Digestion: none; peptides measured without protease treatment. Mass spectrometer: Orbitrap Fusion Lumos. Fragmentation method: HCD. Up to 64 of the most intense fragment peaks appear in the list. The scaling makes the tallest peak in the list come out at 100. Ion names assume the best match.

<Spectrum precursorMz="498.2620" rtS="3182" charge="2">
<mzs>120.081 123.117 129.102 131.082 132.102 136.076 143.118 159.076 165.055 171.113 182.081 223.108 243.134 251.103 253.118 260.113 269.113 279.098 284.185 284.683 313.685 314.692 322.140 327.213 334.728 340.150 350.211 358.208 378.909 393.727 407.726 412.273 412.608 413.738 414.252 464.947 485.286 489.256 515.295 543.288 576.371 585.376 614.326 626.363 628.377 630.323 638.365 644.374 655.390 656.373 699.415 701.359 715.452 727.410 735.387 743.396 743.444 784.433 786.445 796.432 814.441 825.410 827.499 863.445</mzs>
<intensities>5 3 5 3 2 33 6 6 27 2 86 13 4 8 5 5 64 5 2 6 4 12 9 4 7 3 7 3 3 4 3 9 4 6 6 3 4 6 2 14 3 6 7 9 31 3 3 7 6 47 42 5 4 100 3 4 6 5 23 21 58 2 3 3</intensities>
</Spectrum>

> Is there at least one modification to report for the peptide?
The answer is no.

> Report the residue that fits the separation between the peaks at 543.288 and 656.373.
The spacing comes out at 113.085. That corresponds to leucine or isoleucine (L/I), residue mass 113.084.

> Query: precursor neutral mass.
Mass (neutral) 994.509 Da, computed as (m/z − 1.00728) × 2.

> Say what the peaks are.
182.081 (y1) | 269.113 (y2) | 340.150 (y3) | 825.410 (y7) | 171.113 (b2) | 327.213 (b3) | 543.288 (b5) | 656.373 (b6) | 727.410 (b7) | 814.441 (b8) | 407.726 (b8^2+) | 251.103 (y2-H2O) | 322.140 (y3-H2O) | 638.365 (b6-H2O) | 796.432 (b8-H2O) | 143.118 (a2) | 515.295 (a5) | 628.377 (a6) | 699.415 (a7) | 786.445 (a8) | 489.256 (prec-H2O^2+) | 131.082 (int AS-CO) | 159.076 (int AS) | 136.076 (imm. Y)

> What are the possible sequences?
GLRESIASY (99%)